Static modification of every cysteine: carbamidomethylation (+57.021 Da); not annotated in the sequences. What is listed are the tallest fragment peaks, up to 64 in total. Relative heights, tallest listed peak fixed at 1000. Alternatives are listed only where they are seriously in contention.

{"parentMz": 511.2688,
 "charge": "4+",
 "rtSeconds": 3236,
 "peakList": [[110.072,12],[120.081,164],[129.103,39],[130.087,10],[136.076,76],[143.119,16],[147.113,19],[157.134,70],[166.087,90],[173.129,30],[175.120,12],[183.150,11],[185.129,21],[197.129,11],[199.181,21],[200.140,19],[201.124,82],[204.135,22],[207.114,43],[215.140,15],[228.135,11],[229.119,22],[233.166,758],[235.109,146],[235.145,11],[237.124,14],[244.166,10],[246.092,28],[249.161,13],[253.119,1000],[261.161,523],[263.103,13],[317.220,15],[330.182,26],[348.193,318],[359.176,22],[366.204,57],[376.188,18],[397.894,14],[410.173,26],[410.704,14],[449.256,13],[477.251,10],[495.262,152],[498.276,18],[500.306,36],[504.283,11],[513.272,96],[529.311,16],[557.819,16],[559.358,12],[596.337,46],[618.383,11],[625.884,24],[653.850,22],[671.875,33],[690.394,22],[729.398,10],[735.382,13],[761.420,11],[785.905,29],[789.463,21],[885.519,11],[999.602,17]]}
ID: MNLITYDPVHHGYIALGK - 90%
PTMs: none
Formula: C94H144N24O25S
Mass error: +0.3 ppm
Explained intensity: 9%
Observed mass: 2041.046 Da
Residues whose order the peaks leave open: M1-N2, P8-V9, H10-A15
Fragment matches: 136.076 -> imm Y, 596.337 -> y11++, 129.103 -> y1-H2O, 785.905 -> y14++, 246.092 -> b2, 204.135 -> y2, 653.850 -> y12++, 359.176 -> b3, 147.113 -> y1, 498.276 -> y9++, 317.220 -> y3, 397.894 -> y11+++, 735.382 -> y13++, 110.072 -> imm H, 130.087 -> y1-NH3

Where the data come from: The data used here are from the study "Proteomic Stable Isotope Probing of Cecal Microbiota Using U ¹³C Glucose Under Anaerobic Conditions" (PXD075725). Proteomic stable isotope probing was used to identify active members of mouse cecal microbiota that assimilate carbon from glucose. Cecal microbiota were incubated anaerobically in deoxygenated M9 medium with 100% U-13C glucose, and proteins were analysed by metaproteomics to measure 13C incorporation. Sample details: organism: mouse cecal microbiota; treatment: 100% U-13C glucose labelling; medium: deoxygenated M9 medium with 0.3 g/L sodium thioglycolate; setting: anaerobic incubation. Proteins were subjected to digestion with trypsin. Spectra from Orbitrap Fusion Lumos, fragmentation method HCD.